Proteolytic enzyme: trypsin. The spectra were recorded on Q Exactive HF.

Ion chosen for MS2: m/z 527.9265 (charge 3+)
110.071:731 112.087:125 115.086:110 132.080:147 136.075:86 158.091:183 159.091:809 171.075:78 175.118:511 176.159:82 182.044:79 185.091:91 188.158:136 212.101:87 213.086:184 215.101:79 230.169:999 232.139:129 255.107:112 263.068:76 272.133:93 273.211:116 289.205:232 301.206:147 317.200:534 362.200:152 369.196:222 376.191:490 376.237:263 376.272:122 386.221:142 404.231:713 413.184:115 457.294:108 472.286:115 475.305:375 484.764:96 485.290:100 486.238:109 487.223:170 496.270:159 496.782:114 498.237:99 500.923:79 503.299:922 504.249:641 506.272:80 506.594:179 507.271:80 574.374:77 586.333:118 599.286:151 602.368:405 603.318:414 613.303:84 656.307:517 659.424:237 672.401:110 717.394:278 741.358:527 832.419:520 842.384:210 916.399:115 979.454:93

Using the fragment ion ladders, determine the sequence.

Precursor: m/z 527.9265; charge: 3+; neutral mass: 1580.758 Da.

y ladder, read from the C-terminal end, beginning with water plus a proton (19.018):
y1 175.118: +156.100 = R
y3 376.191: +201.073 = a gap that could be N + S
y4 504.249: +128.058 = Q
y5 603.318: +99.069 = V
Remaining mass between the last y ion and MH+: 978.45 = a stretch that the mass alone does not identify

b ladder from the N-terminus, baseline proton = 1.007:
b1 317.200: +316.193 = S with the terminal +229.16
b2 404.231: +87.031 = S
b3 503.299: +99.068 = V
b4 602.368: +99.069 = V
b5 717.394: +115.026 = D
b6 832.419: +115.025 = D
b7 979.454: +147.035 = M(+15.99)

That gives [+229.1629]-SSVVDDM[+15.9949]VQ[201.073 Da]R; these steps do not settle the rest.

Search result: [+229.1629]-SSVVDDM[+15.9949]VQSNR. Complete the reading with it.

- SN: calculated 201.075, observed 201.073
The whole peptide comes to 1580.767 Da, against 1580.758 measured.

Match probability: 99%
Marked peaks:
cleaved tag	230.17
b3+	503.30
b2+	404.23
y4+	504.25
b1+	317.20
b6+	832.42
y1+	175.12
y3+	376.19
y5+	603.32
b4+	602.37
a3+	475.31
b5+	717.39
a2+	376.24
a1+	289.21
y1-NH3+	158.09
prec-CH4SO+++	506.59
y4-NH3+	487.22
b2-H2O+	386.22
imm(R-NH3)	112.09
y4-H2O+	486.24
b3-H2O+	485.29
y2-NH3+	272.13
b7+	979.45
int(VD)	215.10
a4+	574.37
int(DM[+15.9949])	263.07